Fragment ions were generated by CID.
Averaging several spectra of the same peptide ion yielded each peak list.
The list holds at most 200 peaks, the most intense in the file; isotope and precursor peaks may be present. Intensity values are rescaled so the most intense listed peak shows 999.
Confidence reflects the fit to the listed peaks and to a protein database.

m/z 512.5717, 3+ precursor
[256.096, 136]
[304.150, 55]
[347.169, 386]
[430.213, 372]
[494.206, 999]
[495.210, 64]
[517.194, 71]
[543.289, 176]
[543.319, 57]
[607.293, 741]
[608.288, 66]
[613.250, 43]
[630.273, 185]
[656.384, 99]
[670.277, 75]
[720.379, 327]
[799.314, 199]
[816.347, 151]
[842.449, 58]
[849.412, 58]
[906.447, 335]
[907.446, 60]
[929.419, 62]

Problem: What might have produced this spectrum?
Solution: DSAENLGELLM[+15.9949]GDR [0.99]

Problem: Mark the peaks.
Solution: b3-H2O at 256.096 | y5^2 at 304.150 | y3 at 347.169 | y4-CH4SO at 430.213 | y4 at 494.206 | y4 M+1 at 495.210 | b5 at 517.194 | y5-CH4SO at 543.289 | y5 at 607.293 | y5 M+1 at 608.288 | b6-NH3 at 613.250 | b6 at 630.273 | y6-CH4SO at 656.384 | b7-NH3 at 670.277 | y6 at 720.379 | b8-NH3 at 799.314 | b8 at 816.347 | y8-CH4SO at 842.449 | y7 at 849.412 | y8 at 906.447 | y8 M+1 at 907.446 | b9 at 929.419

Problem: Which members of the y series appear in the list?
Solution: y3, y4, y5, y6, y7 and y8.

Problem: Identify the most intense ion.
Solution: m/z 494.206 = y4; the last 4 residues (MGDR), charge 1+.